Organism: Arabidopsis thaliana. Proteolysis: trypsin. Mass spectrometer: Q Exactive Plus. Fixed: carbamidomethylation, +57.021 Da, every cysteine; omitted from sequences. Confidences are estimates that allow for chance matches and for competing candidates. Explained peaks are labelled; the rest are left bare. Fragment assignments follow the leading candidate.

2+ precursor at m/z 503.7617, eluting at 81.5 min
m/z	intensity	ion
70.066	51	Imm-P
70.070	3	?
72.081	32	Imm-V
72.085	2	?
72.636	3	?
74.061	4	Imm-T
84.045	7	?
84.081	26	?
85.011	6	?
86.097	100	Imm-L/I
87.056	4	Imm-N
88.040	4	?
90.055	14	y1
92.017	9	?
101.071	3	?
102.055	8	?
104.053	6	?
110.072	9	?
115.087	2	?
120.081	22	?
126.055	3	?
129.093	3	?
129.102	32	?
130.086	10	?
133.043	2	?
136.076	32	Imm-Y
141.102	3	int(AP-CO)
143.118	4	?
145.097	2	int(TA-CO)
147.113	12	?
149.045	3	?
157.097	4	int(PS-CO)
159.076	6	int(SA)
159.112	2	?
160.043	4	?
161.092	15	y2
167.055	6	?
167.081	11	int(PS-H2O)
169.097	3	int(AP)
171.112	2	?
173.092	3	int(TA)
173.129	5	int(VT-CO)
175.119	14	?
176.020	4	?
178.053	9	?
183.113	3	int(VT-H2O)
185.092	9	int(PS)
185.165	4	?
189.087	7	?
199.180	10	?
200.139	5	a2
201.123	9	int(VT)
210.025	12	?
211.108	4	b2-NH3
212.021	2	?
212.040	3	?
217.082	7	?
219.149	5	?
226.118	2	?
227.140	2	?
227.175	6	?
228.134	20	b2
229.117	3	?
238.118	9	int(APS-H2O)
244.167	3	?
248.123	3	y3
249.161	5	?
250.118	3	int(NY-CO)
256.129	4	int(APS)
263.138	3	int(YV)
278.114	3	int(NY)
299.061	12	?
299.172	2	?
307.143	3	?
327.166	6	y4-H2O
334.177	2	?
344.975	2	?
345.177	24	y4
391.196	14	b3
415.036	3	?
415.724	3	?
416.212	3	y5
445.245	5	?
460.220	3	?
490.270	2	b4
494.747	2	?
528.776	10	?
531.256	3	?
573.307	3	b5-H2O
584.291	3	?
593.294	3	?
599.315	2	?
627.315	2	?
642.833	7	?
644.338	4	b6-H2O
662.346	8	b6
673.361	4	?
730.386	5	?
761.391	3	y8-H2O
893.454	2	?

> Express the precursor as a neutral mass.
Neutral mass: 1005.509 Da; formula: (m/z − 1.00728) × 2.

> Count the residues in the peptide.
A total of 10 residues.

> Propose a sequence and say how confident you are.
LNYVTAPSAA
Confidence: 99%

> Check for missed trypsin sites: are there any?
No, none.